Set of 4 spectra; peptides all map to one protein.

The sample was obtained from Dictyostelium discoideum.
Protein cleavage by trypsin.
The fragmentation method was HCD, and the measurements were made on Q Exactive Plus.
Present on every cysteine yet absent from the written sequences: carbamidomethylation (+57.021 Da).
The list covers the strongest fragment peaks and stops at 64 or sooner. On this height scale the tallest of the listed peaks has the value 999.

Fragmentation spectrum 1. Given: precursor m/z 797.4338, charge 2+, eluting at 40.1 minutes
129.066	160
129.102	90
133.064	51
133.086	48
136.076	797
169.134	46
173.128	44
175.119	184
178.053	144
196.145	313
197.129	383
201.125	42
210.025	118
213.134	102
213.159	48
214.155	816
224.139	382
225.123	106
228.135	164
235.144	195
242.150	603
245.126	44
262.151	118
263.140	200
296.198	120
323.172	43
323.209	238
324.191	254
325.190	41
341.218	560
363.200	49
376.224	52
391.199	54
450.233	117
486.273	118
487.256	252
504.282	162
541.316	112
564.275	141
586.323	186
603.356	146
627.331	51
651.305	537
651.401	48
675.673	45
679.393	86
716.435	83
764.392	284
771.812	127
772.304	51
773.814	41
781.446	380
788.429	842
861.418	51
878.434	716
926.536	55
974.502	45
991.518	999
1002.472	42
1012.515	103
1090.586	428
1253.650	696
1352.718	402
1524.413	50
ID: QLVYVLNLSNSTSR
Reliability: secure
Other candidates: none
Labelled peaks:
ion	m/z
immonium Y	136.076
internal-LS-CO	173.128
y1	175.119
internal-LS	201.125
internal-LV	213.159
a2	214.155
b2-H2O	224.139
b2-NH3	225.123
internal-LN	228.135
internal-VY-CO	235.144
b2	242.150
y2-NH3	245.126
y2	262.151
internal-VY	263.140
b3-H2O	323.209
b3-NH3	324.191
b3	341.218
y3	363.200
internal-LVY	376.224
y4	450.233
b4-H2O	486.273
b4-NH3	487.256
b4	504.282
y5	564.275
b5-NH3	586.323
b5	603.356
y11 2+	627.331
y6	651.305
b6	716.435
y7	764.392
precursor-H2O 2+	788.429
y8	878.434
b8-NH3	926.536
y9	991.518
y10	1090.586
y11	1253.650
y12	1352.718

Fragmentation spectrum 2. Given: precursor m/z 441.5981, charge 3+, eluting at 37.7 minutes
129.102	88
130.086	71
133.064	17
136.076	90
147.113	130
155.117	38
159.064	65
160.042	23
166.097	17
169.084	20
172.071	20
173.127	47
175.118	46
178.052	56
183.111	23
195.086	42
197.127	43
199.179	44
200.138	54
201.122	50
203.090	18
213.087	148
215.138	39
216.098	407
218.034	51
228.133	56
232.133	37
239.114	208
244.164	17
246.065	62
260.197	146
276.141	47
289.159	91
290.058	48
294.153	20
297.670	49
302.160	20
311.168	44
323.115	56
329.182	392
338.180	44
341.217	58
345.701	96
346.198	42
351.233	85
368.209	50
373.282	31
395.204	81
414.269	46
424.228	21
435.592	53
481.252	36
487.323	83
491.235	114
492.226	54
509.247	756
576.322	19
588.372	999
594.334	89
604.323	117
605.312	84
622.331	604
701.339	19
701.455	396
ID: HTVGNIITNLIK
Reliability: secure
Other candidates: none
Labelled peaks:
ion	m/z
y1-H2O	129.102
y1-NH3	130.086
y1	147.113
internal-GN	172.071
internal-TV-CO	173.127
internal-TV-H2O	183.111
internal-IT-H2O	197.127
internal-NI-CO	200.138
internal-TV	201.122
internal-IT	215.138
internal-TN	216.098
internal-NI	228.133
b2	239.114
y4 2+	244.164
y2	260.197
internal-ITN	329.182
b3	338.180
internal-NII	341.217
y6 2+	351.233
b7 2+	368.209
y3	373.282
b4	395.204
precursor-H2O 3+	435.592
a5	481.252
y4	487.323
b5-H2O	491.235
b5-NH3	492.226
b5	509.247
y5	588.372
a6	594.334
b6-H2O	604.323
b6	622.331
y6	701.455

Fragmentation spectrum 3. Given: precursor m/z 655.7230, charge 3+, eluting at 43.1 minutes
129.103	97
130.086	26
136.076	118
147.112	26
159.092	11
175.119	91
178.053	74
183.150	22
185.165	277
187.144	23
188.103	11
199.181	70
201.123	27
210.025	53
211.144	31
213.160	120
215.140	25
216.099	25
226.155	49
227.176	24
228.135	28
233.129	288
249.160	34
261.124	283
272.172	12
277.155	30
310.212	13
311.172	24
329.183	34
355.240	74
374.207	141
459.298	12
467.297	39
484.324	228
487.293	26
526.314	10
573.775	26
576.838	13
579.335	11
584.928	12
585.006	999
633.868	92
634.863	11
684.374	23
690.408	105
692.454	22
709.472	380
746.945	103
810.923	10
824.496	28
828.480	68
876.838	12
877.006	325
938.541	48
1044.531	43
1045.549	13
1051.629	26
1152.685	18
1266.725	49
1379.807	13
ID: VIPYLINTLNDPKPLVR
Reliability: secure
Other candidates: none
Labelled peaks:
ion	m/z
immonium Y	136.076
y1	175.119
internal-IP-CO	183.150
a2	185.165
internal-TL-CO	187.144
internal-NT-CO	188.103
internal-LI-CO	199.181
internal-IP	211.144
b2	213.160
internal-TL	215.140
internal-NT	216.099
internal-PK	226.155
internal-LI	227.176
internal-IN	228.135
internal-PY-CO	233.129
internal-YL-CO	249.160
internal-PY	261.124
internal-YL	277.155
b3	310.212
internal-INT-H2O	311.172
internal-INT	329.183
y6 2+	355.240
internal-IPY	374.207
y4-NH3	467.297
y4	484.324
internal-IPYL	487.293
y9 2+	526.314
y10 2+	576.838
y15 3+	585.006
y11 2+	633.868
y12 2+	690.408
y6-NH3	692.454
y6	709.472
y13 2+	746.945
y7	824.496
y14 2+	828.480
y15 2+	877.006
y8	938.541
y9	1051.629
y10	1152.685
y11	1266.725
y12	1379.807

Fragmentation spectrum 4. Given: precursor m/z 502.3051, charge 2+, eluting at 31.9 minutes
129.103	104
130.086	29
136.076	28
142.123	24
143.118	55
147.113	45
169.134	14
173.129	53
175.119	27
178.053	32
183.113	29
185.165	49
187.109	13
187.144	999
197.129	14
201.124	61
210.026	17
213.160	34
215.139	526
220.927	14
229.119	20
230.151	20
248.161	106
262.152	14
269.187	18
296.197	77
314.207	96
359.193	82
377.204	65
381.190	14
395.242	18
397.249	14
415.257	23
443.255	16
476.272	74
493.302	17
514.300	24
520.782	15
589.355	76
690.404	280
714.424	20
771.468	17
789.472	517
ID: TLVTLVETK
Reliability: secure
Other candidates: none
Labelled peaks:
ion	m/z
y1-H2O	129.103
y1-NH3	130.086
y1	147.113
internal-VT-CO	173.129
internal-VT-H2O	183.113
internal-LV-CO	185.165
a2	187.144
b2-H2O	197.129
internal-VT	201.124
internal-LV	213.160
b2	215.139
internal-VE	229.119
y2-H2O	230.151
y2	248.161
b3-H2O	296.197
b3	314.207
y3-H2O	359.193
y3	377.204
y7 2+	395.242
b4-H2O	397.249
b4	415.257
y4	476.272
precursor-H2O 2+	493.302
y5	589.355
y6	690.404
y7-H2O	771.468
y7	789.472

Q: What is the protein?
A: Transportin (tnpo, Q55CQ7).

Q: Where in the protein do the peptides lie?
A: QLVYVLNLSNSTSR (13-26), HTVGNIITNLIK (106-117), TLVTLVETK (236-244), VIPYLINTLNDPKPLVR (473-489).

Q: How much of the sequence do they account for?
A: Of the 931 residues in the protein, the peptides cover 52, or 6%.